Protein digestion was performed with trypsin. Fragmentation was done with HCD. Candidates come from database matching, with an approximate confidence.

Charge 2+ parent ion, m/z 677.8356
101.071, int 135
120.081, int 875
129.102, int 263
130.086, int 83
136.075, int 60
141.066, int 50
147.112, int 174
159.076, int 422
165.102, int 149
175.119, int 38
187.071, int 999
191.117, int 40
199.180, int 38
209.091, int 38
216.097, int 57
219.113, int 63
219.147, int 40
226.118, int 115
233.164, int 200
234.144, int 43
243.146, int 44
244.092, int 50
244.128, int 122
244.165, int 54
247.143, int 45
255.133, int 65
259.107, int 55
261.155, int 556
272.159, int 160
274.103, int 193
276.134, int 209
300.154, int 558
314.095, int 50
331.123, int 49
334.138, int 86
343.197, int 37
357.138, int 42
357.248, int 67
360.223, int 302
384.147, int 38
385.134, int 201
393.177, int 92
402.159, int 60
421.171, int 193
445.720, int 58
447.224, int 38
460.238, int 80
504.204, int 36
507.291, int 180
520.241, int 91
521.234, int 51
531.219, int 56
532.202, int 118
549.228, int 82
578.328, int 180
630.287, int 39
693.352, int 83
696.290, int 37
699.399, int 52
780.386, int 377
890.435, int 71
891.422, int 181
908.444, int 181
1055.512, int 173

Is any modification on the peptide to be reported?
No.

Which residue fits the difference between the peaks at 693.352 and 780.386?
A difference of 87.034 is observed; it matches serine (S), residue mass 87.032.

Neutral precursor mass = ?
1353.657 Da; that is (m/z − 1.00728) times 2.

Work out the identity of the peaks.
imm(Q): 101.071
imm(F): 120.081
y1-18: 129.102
y1-17: 130.086
y1: 147.112
a2: 159.076
b2: 187.071
internal-AF-28: 191.117
internal-QS: 216.097
internal-AF: 219.113
internal-FV-28: 219.147
y2-18: 243.146
y2-17: 244.128
internal-FV: 247.143
y2: 261.155
a3: 272.159
internal-SDA: 274.103
internal-FQ: 276.134
b3: 300.154
internal-QSD: 331.123
internal-DAF: 334.138
y3-17: 343.197
y3: 360.223
internal-QSDA: 402.159
internal-SDAF: 421.171
y8-18^2+: 445.720
b4: 447.224
y4: 507.291
y5: 578.328
y6: 693.352
y7: 780.386
y8-18: 890.435
y8-17: 891.422
y8: 908.444
y9: 1055.512

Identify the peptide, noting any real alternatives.
DALFQSDAFVNK, 0.99

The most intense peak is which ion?
m/z 187.071 represents b2, namely the first 2 residues (DA), charge 1+.

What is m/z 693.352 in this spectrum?
Peak at m/z 693.352, assigned y6: the last 6 residues (DAFVNK), charge 1+.

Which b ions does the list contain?
b2, b3 and b4.

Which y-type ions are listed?
y1, y2, y3, y4, y5, y6, y7, y8 and y9.